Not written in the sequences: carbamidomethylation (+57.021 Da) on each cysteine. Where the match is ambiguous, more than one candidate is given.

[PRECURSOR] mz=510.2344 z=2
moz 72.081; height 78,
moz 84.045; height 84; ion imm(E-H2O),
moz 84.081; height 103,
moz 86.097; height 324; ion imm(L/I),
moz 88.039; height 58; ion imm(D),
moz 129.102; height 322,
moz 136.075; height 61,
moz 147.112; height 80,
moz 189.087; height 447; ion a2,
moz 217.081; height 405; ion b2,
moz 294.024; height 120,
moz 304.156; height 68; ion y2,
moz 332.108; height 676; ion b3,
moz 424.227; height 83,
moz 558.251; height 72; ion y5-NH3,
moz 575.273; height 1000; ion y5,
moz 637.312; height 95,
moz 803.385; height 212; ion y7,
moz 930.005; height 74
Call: SEDLPSSER
How sure: confident, 99%
Modified residues: none; Chemical formula: C40H66N12O19; Monoisotopic mass: 1018.4567 Da; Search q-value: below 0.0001; Taxon: Macaca mulatta; Neutral mass: 1018.454 Da

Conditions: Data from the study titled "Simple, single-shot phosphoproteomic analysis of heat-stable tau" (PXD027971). The study's record names Macaca mulatta and Rattus norvegicus. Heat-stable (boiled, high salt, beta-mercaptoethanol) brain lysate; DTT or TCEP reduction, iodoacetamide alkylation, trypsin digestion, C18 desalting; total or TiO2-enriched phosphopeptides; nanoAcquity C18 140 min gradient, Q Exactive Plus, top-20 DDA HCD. Conditions of this sample: material: dorsolateral prefrontal cortex; time: 7 years of age; age group: young; extract: heat-stable fraction, total lysate (unenriched). enzyme=trypsin.